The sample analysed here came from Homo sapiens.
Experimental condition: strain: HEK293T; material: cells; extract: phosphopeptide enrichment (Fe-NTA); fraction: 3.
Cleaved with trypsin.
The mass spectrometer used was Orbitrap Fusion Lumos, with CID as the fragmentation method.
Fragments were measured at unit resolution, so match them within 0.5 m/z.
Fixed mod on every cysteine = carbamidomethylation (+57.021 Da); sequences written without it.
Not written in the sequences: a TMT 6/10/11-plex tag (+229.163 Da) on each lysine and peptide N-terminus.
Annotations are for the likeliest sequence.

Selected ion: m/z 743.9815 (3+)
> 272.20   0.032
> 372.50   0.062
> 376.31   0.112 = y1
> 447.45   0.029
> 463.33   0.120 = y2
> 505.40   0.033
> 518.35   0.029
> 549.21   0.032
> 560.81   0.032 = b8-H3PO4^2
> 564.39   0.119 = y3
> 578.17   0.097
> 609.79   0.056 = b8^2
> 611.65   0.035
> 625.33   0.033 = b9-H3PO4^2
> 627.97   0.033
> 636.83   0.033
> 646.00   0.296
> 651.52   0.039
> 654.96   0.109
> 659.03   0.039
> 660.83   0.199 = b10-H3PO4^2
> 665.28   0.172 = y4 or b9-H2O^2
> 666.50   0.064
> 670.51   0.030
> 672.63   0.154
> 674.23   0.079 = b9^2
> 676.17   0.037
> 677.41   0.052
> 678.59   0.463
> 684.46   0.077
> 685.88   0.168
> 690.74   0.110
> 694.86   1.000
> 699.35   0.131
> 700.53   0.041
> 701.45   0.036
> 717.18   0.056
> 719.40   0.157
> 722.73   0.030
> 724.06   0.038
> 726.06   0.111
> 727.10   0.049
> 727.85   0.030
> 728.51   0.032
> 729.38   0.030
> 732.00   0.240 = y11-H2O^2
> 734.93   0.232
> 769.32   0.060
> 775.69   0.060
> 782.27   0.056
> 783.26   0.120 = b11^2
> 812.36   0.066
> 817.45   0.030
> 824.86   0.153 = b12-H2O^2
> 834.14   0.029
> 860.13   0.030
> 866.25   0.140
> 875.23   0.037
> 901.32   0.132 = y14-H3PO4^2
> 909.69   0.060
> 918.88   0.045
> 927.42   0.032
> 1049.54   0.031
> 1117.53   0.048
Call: THS[Phospho]DAS[Phospho]DDEAFTTSK 65%; alternatively T[Phospho]HS[Phospho]DASDDEAFTTSK 20%; alternatively T[Phospho]HSDAS[Phospho]DDEAFTTSK 15%
Too few site-determining ions to place the modification firmly.
Taxon: Homo sapiens